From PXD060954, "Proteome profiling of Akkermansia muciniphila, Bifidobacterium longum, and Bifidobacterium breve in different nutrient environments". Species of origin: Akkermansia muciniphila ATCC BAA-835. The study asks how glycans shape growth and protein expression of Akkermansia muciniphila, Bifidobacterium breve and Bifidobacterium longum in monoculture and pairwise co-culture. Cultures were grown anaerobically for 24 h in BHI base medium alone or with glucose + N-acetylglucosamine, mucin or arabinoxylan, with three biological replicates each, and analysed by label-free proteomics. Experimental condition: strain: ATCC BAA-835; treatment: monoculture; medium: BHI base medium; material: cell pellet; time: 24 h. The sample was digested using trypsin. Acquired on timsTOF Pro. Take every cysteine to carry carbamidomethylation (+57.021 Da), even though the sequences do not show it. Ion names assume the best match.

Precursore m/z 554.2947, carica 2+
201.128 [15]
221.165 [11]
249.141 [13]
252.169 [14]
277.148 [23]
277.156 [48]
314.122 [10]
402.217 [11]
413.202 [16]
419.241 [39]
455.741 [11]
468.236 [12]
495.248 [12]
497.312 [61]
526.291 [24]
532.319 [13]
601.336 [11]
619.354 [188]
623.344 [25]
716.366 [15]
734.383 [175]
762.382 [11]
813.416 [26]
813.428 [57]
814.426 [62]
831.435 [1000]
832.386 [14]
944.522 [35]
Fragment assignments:
| m/z | ion |
|---|---|
| 419.241 | y3+ +LMR |
| 532.319 | y4+ +I |
| 619.354 | y5+ +S |
| 734.383 | y6+ +D |
| 831.435 | y7+ +P |
| 944.522 | y8+ +L |
| 277.156 | b2+ +YL |
| 402.217 | y3-NH3+ |
| 601.336 | y5-H2O+ |
| 716.366 | y6-H2O+ |
| 813.428 | y7-H2O+ |
| 814.426 | y7-NH3+ |
| 413.202 | internal LPDS |
Call: YLPDSILMR (very high)
Monoisotopic mass: 1106.5794 Da
Mass error: -4.1 ppm
Explained intensity: 86%
Source protein: NfeD-like C-terminal domain-containing protein (Amuc_1624, B2UM00)
Protein's organism: Akkermansia muciniphila
Order not fixed by the main ion series: L7-R9